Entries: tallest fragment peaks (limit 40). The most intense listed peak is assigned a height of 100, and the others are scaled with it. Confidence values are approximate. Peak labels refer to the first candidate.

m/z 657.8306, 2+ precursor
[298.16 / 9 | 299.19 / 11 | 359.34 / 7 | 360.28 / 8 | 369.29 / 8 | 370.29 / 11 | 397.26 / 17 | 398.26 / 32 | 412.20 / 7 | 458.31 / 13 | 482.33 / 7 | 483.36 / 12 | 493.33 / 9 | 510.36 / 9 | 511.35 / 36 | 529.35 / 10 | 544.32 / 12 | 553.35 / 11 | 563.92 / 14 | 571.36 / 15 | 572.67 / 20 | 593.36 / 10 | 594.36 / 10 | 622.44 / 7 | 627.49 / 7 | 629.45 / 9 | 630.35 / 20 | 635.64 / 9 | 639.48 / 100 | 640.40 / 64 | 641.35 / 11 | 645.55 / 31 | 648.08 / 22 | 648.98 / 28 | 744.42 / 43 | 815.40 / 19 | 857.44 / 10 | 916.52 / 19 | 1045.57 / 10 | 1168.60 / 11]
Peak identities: y4 = 458.31, y7 = 744.42, y8 = 815.40, y9 = 916.52, y10 = 1045.57, y12^2 = 622.44, b6 = 571.36, b9 = 857.44, b12 = 1168.60, y11-18^2 = 563.92, b5-18 = 482.33, b6-18 = 553.35, parent-18^2 = 648.98
ID: AVVETAGDNPDVK
Confidence: 99%
Close rivals: none found
Mods: none
Formula: C55H91N15O22
Explained intensity: 29%
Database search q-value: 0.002
From protein: Basic membrane protein A (SAMN02745229_00491, A0A1M5T516)
Protein positions: 148-160
Organism: Butyrivibrio fibrisolvens
Measured neutral mass: 1313.647 Da
Cleavage: one end was not made by the enzyme

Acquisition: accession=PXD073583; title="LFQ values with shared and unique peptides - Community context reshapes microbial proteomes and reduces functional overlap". Sample details: medium: YCFA medium. Proteins were digested with trypsin. Ion dissociation was performed by CID. Fragment m/z values are accurate only to about 0.5.